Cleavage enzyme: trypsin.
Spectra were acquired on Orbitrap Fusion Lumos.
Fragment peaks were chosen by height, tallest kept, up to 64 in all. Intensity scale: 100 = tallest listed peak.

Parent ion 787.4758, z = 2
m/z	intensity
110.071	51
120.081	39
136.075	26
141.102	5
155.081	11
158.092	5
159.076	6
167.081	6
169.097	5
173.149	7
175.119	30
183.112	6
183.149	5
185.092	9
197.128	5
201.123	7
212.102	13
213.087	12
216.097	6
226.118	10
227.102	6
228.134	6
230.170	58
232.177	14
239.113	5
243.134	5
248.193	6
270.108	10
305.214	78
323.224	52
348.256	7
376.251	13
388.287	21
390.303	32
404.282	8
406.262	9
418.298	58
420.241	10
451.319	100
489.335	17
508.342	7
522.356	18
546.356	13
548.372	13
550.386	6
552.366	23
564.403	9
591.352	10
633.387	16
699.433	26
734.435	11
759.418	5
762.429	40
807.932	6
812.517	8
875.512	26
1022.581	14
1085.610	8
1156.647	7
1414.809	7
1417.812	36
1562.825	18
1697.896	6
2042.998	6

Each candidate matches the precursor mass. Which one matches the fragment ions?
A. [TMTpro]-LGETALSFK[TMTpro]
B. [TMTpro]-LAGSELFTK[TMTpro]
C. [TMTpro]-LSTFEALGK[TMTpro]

The answer is [TMTpro]-LAGSELFTK[TMTpro], option B. How many b and y ions match? 3 for A, 13 for B and 4 for C.

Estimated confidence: secure
Explained peaks:
mz,ion
451.32,y1
552.37,y2
699.43,y3
812.52,y4
1085.61,y7
1156.65,y8
418.30,b1
489.34,b2
546.36,b3
633.39,b4
762.43,b5
875.51,b6
1022.58,b7
390.30,a1
734.44,a5
216.10,int(AGS)
120.08,immonium F
305.21,intact tag